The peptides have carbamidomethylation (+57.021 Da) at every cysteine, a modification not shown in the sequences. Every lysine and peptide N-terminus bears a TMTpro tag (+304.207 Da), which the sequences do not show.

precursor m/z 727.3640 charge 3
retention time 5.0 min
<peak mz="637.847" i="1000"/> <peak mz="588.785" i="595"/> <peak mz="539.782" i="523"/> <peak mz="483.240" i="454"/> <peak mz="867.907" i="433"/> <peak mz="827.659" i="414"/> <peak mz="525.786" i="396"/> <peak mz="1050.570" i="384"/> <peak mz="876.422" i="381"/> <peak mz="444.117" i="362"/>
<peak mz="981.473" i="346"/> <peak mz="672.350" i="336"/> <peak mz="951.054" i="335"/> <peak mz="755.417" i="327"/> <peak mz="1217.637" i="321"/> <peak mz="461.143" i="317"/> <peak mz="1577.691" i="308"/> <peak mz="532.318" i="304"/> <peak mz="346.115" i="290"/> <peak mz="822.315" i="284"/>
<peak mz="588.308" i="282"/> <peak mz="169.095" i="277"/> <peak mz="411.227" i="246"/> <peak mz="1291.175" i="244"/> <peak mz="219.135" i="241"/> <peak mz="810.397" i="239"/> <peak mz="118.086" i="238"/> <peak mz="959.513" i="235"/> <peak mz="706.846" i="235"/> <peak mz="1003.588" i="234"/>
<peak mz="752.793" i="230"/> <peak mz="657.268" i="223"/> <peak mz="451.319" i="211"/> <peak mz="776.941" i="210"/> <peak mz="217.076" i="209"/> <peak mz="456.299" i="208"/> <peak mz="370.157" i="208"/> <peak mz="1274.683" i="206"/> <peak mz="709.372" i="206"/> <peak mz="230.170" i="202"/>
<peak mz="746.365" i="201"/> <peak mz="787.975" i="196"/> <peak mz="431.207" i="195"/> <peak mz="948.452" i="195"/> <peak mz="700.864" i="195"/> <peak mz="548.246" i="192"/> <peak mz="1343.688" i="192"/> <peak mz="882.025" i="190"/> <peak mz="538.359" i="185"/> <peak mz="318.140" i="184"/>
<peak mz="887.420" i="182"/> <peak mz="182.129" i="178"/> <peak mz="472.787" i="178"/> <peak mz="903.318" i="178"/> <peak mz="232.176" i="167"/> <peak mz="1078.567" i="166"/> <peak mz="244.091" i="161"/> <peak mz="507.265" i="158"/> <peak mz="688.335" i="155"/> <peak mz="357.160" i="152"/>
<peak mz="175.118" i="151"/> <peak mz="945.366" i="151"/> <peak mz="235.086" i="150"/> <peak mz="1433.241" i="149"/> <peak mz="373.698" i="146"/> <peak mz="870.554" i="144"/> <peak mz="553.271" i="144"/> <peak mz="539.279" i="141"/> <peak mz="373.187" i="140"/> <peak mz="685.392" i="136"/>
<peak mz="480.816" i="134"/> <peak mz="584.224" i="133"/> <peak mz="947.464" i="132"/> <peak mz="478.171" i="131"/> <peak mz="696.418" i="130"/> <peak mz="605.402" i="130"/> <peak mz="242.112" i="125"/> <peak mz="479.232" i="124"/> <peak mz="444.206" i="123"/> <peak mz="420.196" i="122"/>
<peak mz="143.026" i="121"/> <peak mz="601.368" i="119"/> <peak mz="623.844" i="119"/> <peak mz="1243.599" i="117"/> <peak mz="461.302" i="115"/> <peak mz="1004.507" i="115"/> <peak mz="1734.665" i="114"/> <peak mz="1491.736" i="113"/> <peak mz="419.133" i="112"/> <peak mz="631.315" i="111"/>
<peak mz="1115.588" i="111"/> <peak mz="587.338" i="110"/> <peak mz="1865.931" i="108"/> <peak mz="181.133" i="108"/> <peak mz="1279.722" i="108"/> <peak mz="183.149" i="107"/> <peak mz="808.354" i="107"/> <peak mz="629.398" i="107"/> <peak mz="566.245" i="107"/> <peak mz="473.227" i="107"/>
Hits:
* RQECSIPVCGQDQVTV 0.99
Modifications: only the fixed ones; Matched intensity: 27%; Bond coverage: 10 of 15; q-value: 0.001; Taxon: Homo sapiens; Peptide ends: one end was not made by the enzyme
Annotation:
mz,ion
118.086,y1
219.135,y2
346.115,int(CGQ)
357.160,int(PVC)
431.207,b4-NH3^2+
444.206,int(DQVT)
461.143,int(CGQD)
483.240,b5^2+
539.782,b6^2+
588.308,b7^2+
637.847,b8^2+
746.365,y7
810.397,b11^2+
867.907,b12^2+
947.464,b5-H2O
948.452,b5-NH3
981.473,b14^2+
1078.567,b6
1274.683,b8
1491.736,b10

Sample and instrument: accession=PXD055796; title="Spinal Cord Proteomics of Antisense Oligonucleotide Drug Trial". The sample material stems from Homo sapiens. Post-mortem spinal cord tissue from C9orf72 ALS patients treated with the antisense oligonucleotide BIIB078, untreated C9orf72 ALS cases and controls was profiled by global proteomics to assess target engagement and proteome changes. Samples were TMT-multiplexed in two batches, each fractionated offline by high-pH reversed-phase chromatography. The sample: run type: fraction series; material: spinal cord tissue; extract: high-pH reversed-phase peptide fraction; fraction: 49. The protease used was trypsin. Instrument: Orbitrap Astral (fragmentation by HCD).